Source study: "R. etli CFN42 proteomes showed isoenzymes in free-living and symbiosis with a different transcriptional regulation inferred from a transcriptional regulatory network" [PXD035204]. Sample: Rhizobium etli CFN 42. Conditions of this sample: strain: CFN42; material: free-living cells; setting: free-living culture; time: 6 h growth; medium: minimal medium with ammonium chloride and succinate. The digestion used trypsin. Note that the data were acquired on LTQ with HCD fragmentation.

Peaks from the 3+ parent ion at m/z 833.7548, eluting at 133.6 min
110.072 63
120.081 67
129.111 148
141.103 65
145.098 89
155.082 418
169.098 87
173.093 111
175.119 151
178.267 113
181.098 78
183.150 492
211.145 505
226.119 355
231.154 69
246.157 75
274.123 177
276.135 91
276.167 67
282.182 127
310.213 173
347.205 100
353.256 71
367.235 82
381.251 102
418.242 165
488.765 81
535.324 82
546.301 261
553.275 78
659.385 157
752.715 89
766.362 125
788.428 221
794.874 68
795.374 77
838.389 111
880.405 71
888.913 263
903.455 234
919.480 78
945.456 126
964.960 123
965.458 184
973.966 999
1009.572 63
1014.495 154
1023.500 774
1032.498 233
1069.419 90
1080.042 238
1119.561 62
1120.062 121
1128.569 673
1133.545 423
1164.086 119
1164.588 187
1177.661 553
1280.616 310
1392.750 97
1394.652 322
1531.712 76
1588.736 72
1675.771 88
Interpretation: ATAPLVGLTSGHNFTEDEIQAATR
Estimated probability: 99%
Next best: nothing close
Precursor error: +1.0 ppm
Explained intensity: 85%
Bond coverage: 22 of 23
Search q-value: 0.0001
Species: Rhizobium etli
Order taken from the database: A1-T2
Explained peaks: 110.072 [immonium H], 120.081 [immonium F], 141.103 [int AP-CO], 145.098 [a2], 155.082 [b2-H2O], 169.098 [int AP], 173.093 [b2], 175.119 [y1], 183.150 [int PL-CO], 211.145 [int PL], 226.119 [b3-H2O], 276.167 [y2], 282.182 [int APL], 310.213 [int PLV], 347.205 [y3], 367.235 [int PLVG], 381.251 [int APLV], 418.242 [y4], 535.324 [b6-H2O], 546.301 [y5], 659.385 [y6], 752.715 [y21+++], 766.362 [y13++], 788.428 [y7], 794.874 [y14++], 795.374 [y14++ 13C], 838.389 [y15++], 880.405 [y16-NH3++], 888.913 [y16++], 903.455 [y8], 945.456 [y17++], 964.960 [y18-H2O++], 965.458 [y18-NH3++], 973.966 [y18++], 1014.495 [y9-H2O], 1023.500 [y19++], 1032.498 [y9], 1080.042 [y20++], 1119.561 [y21-H2O++], 1120.062 [y21-NH3++], 1128.569 [y21++], 1133.545 [y10], 1164.086 [y22++], 1164.588 [y22++ 13C], 1280.616 [y11], 1394.652 [y12], 1531.712 [y13], 1588.736 [y14], 1675.771 [y15]